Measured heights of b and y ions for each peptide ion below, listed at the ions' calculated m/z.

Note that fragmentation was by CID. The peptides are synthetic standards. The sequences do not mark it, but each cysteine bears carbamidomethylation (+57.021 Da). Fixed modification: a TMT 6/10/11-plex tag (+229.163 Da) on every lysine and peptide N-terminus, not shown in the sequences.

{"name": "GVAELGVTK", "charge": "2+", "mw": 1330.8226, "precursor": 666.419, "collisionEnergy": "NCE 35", "data": [[586.340, 999, "b4"], [633.413, 899, "y4"], [746.497, 689, "y5"], [477.323, 589, "y2"], [946.577, 529, "y7"], [699.424, 500, "b5"], [855.514, 410, "b7"], [756.445, 370, "b6"], [386.260, 350, "b2"], [376.276, 290, "y1"], [875.540, 280, "y6"], [457.297, 270, "b3"], [287.192, 220, "b1"], [956.561, 180, "b8"], [576.392, 170, "y3"], [1045.646, 90, "y8"]]}

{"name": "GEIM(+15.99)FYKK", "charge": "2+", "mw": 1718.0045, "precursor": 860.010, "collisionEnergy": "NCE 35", "data": [[416.234, 999, "b2"], [529.318, 919, "b3"], [733.534, 799, "y2"], [896.597, 729, "y3"], [1043.665, 709, "y4"], [376.276, 659, "y1"], [652.396, 649, "y6++"], [1190.701, 549, "y5"], [1343.743, 519, "b7"], [672.375, 440, "b7++"], [676.354, 360, "b4"], [1303.785, 360, "y6"], [823.422, 330, "b5"], [986.485, 320, "b6"], [716.917, 250, "y7++"], [522.336, 140, "y4++"], [287.192, 130, "b1"], [1432.827, 80, "y7"], [595.854, 30, "y5++"]]}

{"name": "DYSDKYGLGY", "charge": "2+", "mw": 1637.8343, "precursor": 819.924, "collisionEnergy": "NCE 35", "data": [[710.319, 999, "b4"], [929.529, 959, "y6"], [700.877, 679, "b8++"], [729.387, 669, "b9++"], [644.335, 480, "b7++"], [615.824, 320, "b6++"], [1294.652, 190, "y9"], [345.197, 170, "b1"], [534.292, 160, "b5++"], [1131.588, 110, "y8"], [1044.556, 70, "y7"], [508.260, 60, "b2"], [595.292, 60, "b3"], [1067.577, 30, "b5"], [1230.641, 20, "b6"]]}

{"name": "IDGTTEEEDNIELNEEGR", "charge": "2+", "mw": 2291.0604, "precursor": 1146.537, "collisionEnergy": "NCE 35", "data": [[1073.522, 999, "y9"], [1219.553, 769, "b9"], [1834.794, 529, "y16"], [458.281, 509, "b2"], [846.441, 370, "b6"], [1446.680, 370, "b11"], [717.398, 340, "b5"], [1575.722, 280, "b12"], [975.483, 210, "b7"], [1317.592, 180, "y11"], [1104.526, 170, "b8"], [1188.549, 160, "y10"], [1333.596, 150, "b10"], [1949.821, 130, "y17"], [1676.725, 90, "y14"], [616.350, 80, "b4"], [959.479, 80, "y8"], [1688.806, 80, "b13"], [604.269, 70, "y5"], [1931.892, 70, "b15"], [343.254, 40, "b1"], [361.183, 40, "y3"], [515.303, 40, "b3"], [490.226, 20, "y4"], [723.821, 20, "y12++"], [1777.772, 20, "y15"], [1802.849, 20, "b14"]]}

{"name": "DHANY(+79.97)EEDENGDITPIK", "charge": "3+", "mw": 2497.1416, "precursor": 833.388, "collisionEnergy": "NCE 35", "data": [[586.413, 999, "y3"], [906.352, 879, "b13++"], [849.810, 799, "b12++"], [687.460, 669, "y4"], [800.544, 460, "y5"], [956.875, 450, "b14++"], [763.785, 160, "b10++"], [792.296, 140, "b11++"], [376.276, 100, "y1"], [794.899, 100, "y12++"], [1061.944, 100, "b16++"], [642.243, 80, "b8++"], [706.764, 60, "b9++"], [972.593, 60, "y7"], [915.571, 50, "y6"], [973.435, 40, "y14++"], [1168.451, 40, "b7"], [1283.478, 40, "b8"], [489.360, 30, "y2"], [916.414, 30, "y13++"], [1039.408, 30, "b6"], [1086.636, 30, "y8"], [1412.521, 30, "b9"], [344.234, 20, "y4++"], [667.336, 20, "b4"], [730.378, 20, "y11++"], [910.366, 20, "b5"], [1005.402, 20, "b15++"], [1077.483, 20, "y16++"], [345.197, 10, "b1"], [482.256, 10, "b2"], [520.208, 10, "b6++"], [553.293, 10, "b3"], [584.729, 10, "b7++"], [665.856, 10, "y10++"], [1215.678, 10, "y9"], [1811.696, 10, "b13"]]}

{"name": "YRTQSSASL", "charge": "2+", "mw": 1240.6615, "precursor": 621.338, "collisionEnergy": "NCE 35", "data": [[555.791, 999, "b8++"], [512.275, 509, "b7++"], [476.756, 280, "b6++"], [1023.542, 150, "b7"], [549.335, 110, "b2"], [849.442, 100, "y8"], [219.134, 90, "y2"], [952.505, 70, "b6"], [389.724, 60, "b4++"], [393.234, 60, "b1"], [433.240, 60, "b5++"], [592.294, 50, "y6"], [778.441, 50, "b4"], [650.382, 40, "b3"], [865.473, 40, "b5"], [1110.574, 40, "b8"], [464.235, 30, "y5"], [693.341, 30, "y7"], [290.171, 10, "y3"]]}

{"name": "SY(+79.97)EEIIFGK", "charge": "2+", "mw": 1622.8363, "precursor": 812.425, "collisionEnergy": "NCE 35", "data": [[580.366, 999, "y3"], [376.276, 749, "y1"], [1044.485, 699, "b6"], [931.401, 639, "b5"], [693.450, 629, "y4"], [1248.575, 470, "b8"], [433.297, 460, "y2"], [1191.554, 320, "b7"], [818.317, 280, "b4"], [689.274, 270, "b3"], [935.576, 230, "y6"], [806.534, 110, "y5"], [1064.619, 100, "y7"], [560.232, 60, "b2"], [1307.649, 60, "y8"], [317.202, 50, "b1"], [654.328, 10, "y8++"]]}

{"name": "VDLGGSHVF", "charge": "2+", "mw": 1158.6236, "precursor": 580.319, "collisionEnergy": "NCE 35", "data": [[448.245, 999, "b7++"], [497.780, 749, "b8++"], [758.425, 120, "b6"], [895.484, 70, "b7"], [444.266, 60, "b2"], [716.373, 40, "y7"], [265.155, 20, "y2"], [402.214, 20, "y3"], [489.246, 20, "y4"], [557.350, 20, "b3"], [671.393, 20, "b5"]]}

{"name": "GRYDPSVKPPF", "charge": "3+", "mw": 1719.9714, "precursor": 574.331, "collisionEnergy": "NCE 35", "data": [[361.195, 999, "b4++"], [1000.603, 270, "y7"], [360.192, 80, "y3"], [681.401, 70, "b8++"], [222.150, 30, "b2++"], [263.139, 10, "y2"], [717.450, 10, "y4"], [721.383, 10, "b4"]]}

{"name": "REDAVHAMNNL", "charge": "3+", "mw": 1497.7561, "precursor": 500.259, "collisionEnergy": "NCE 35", "data": [[684.338, 999, "b10++"], [627.317, 624, "b9++"], [469.256, 312, "b6++"], [315.674, 250, "b3++"], [570.295, 250, "b8++"], [504.775, 187, "b7++"], [400.727, 125, "b5++"], [435.219, 62, "y8++"]]}

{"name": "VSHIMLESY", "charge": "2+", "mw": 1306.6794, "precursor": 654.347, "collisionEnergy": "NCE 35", "data": [[520.294, 999, "b7++"], [563.810, 739, "b8++"], [455.773, 320, "b6++"], [399.231, 290, "b5++"], [797.454, 200, "b5"], [666.414, 170, "b4"], [910.538, 170, "b6"], [333.710, 120, "b4++"], [553.330, 110, "b3"], [1039.581, 50, "b7"], [269.113, 40, "y2"], [511.240, 40, "y4"], [642.280, 40, "y5"], [398.156, 30, "y3"], [755.364, 10, "y6"]]}